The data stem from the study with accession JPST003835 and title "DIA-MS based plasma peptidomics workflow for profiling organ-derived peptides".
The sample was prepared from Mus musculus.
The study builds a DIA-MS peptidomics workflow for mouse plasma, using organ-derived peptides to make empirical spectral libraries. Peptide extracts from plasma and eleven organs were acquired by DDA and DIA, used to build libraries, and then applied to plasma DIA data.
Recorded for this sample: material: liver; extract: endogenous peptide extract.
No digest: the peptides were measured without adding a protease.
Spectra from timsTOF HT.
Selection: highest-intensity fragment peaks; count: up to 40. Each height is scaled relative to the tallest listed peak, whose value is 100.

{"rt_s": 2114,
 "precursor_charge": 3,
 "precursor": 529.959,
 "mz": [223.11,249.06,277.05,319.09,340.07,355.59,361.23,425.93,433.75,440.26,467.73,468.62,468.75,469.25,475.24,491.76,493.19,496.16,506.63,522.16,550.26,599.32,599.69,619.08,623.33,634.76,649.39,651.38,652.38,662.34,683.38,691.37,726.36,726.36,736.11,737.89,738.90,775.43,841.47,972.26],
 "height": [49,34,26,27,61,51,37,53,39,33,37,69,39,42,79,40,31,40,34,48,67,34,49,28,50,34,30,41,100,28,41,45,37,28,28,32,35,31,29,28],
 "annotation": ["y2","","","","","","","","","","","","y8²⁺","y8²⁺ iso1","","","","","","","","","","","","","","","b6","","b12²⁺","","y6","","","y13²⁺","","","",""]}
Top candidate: LGRLPDPLLKDM[+15.9949]FG
Match probability: 90%
Modified residues: oxidation on M12
Molecular formula: C72H118N18O20S
Calculated mass: 1586.8490 Da
Bond coverage: 4 of 13
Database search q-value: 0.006
From protein: Lysosomal acid lipase/cholesteryl ester hydrolase (Lipa, Q9Z0M5)
Position in protein: 214-227
Organism: Mus musculus
Measured neutral mass: 1586.855 Da